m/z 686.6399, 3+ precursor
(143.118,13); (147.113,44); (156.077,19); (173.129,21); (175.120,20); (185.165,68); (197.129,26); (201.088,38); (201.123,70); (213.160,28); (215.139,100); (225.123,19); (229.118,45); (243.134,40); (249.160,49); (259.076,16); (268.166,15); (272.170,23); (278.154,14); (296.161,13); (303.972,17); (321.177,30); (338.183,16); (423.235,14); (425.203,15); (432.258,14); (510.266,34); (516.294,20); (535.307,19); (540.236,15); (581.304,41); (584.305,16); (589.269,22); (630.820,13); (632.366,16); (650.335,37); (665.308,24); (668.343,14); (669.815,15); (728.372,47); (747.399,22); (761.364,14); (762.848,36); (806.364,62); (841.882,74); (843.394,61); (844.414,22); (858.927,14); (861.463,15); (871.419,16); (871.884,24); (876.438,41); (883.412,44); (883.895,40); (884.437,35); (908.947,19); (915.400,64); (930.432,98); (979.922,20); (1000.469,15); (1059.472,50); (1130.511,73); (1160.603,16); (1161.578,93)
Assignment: VEM[Oxidation]ASGEERAEALEMMMK (confidence 0.99)
Error: +2.0 ppm; Matched intensity: 23%; Bonds covered: 9 of 17; From protein: Microtubule-associated protein 4 (MAP4, P36225); Location: 227-244; Protein's organism: Bos taurus; Measured neutral mass: 2056.898 Da; Order not fixed by the main ion series: G6-E7, E8-E14
Explained peaks: y1+ 147.113; y2+ 278.154; y4+ 540.236; y11++ 669.815; y13++ 762.848; y14++ 806.364; y15++ 841.882; y16++ 915.400; y17++ 979.922; b2+ 229.118; a2+ 201.123; prec-CH4SO+++ 665.308
Probably mixed in: ELAESDFASTFR, charge 2, m/z 686.82; its peaks: y1+ 175.120; b2+ 243.134; y3+ 423.235; y4+ 510.266; y5+ 581.304; y6+ 728.372; y8+ 930.432; y9+ 1059.472; y10+ 1130.511

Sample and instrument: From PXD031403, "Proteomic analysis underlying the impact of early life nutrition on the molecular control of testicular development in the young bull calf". The sample was prepared from Bos taurus. Sample details: material: testes parenchyma. Proteins were proteolysed with trypsin. Run on Q Exactive, fragmented with HCD.